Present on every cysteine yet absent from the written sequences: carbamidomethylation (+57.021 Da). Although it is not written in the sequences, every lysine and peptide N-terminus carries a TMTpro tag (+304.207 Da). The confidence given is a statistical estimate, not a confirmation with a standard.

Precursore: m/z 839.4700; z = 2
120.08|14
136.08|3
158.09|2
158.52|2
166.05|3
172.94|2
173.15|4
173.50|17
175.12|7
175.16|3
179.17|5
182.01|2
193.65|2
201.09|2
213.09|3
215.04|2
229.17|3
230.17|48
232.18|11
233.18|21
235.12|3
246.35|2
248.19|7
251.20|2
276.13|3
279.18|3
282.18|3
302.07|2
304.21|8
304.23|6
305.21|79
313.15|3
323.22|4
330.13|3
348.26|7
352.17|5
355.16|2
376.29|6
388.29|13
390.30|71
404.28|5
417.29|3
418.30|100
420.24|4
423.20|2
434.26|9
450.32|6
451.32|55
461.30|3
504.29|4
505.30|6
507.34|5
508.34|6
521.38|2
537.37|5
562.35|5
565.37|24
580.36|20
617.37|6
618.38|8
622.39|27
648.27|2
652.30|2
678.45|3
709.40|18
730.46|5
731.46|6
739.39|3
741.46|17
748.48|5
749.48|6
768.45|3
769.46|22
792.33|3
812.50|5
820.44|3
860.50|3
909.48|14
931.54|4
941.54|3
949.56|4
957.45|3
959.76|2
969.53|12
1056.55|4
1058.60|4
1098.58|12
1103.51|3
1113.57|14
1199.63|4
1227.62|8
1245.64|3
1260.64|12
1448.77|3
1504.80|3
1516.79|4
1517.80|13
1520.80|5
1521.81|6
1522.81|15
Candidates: {"IFGFAEEEK": 0.99}
PTMs: only the fixed ones; Intensity explained: 58%; Observed mass: 1676.925 Da; Residues whose order the peaks leave open: A5-E6
Assigned peaks: F immonium (120.08), internal AE (201.09), internal GFA (276.13), whole tag (305.21), internal AEE (330.13), internal FGF (352.17), a1 (390.30), b1 (418.30), internal FGFA (423.20), y1 (451.32), a2 (537.37), y2-H2O (562.35), b2 (565.37), y2 (580.36), b3 (622.39), y3 (709.40), a4 (741.46), b4 (769.46), y4-H2O (820.44), y5 (909.48), a6 (941.54), b6 (969.53), y6 (1056.55), b7 (1098.58), y7 (1113.57), a8 (1199.63), b8 (1227.62), y8 (1260.64)

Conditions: The sample was taken from Rattus norvegicus. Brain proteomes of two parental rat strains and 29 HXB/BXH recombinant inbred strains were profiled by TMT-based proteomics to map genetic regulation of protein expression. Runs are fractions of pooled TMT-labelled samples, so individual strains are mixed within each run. Experimental condition: material: whole brain. The sample was digested using trypsin. Fragmentation was carried out by HCD, with Orbitrap Fusion as the instrument.